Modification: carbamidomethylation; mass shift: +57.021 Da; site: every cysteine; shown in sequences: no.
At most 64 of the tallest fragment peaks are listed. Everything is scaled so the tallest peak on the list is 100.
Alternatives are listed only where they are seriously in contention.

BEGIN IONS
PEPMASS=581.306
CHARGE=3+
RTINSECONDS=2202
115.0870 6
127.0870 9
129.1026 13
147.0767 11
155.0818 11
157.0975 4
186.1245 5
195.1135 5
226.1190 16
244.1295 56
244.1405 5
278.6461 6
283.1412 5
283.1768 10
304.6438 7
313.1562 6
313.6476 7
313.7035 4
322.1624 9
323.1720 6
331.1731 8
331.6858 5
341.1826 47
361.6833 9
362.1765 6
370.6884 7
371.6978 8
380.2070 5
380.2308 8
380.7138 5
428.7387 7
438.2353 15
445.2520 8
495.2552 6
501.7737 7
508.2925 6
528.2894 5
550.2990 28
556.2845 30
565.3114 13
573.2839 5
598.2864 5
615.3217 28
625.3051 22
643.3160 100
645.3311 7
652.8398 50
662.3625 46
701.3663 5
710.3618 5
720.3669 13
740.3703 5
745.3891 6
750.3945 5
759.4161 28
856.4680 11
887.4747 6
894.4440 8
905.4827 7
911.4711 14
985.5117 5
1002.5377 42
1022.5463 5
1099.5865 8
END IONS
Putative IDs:
1. SRSPQSPPGKPQGPPPQ (confidence 99%)
Modifications: none
Chemical formula: C75H120N24O24
Calculated mass: 1740.8907 Da
From protein: Basic salivary proline-rich protein 1 (PRB1, P04280)
Location: 270-286
Organism: Homo sapiens
Precursor neutral mass: 1740.896 Da
Assigned peaks: internal PG-CO = 127.0870 | y1 = 147.0767 | internal PG = 155.0818 | internal GK = 186.1245 | internal PP = 195.1135 | y2-H2O = 226.1190 | y2 = 244.1295 | b2 = 244.1405 | b5++ = 278.6461 | internal PQG = 283.1412 | internal PGK = 283.1768 | b6-NH3++ = 313.6476 | b6++ = 322.1624 | y3-H2O = 323.1720 | b3 = 331.1731 | y3 = 341.1826 | b7-H2O++ = 361.6833 | b7-NH3++ = 362.1765 | b7++ = 370.6884 | internal PPGK = 380.2308 | y4 = 438.2353 | y5 = 495.2552 | y10++ = 501.7737 | internal PGKPQ = 508.2925 | a5 = 528.2894 | y11++ = 550.2990 | b5 = 556.2845 | internal PGKPQG = 565.3114 | b12-H2O++ = 615.3217 | b6-H2O = 625.3051 | b6 = 643.3160 | b13++ = 652.8398 | b14++ = 701.3663 | y7 = 720.3669 | b7 = 740.3703 | b9 = 894.4440 | y9 = 905.4827 | y10-NH3 = 985.5117 | y10 = 1002.5377 | b10 = 1022.5463 | y11 = 1099.5865

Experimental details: The sample under study is from Homo sapiens. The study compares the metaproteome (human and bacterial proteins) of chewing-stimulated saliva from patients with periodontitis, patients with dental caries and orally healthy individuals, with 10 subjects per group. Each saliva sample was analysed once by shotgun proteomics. Experimental condition: material: stimulated saliva; extract: LysC and trypsin digest; method: nano-LC C18 reversed phase, Q Exactive HF, top12 DDA HCD. Acquired with HCD fragmentation.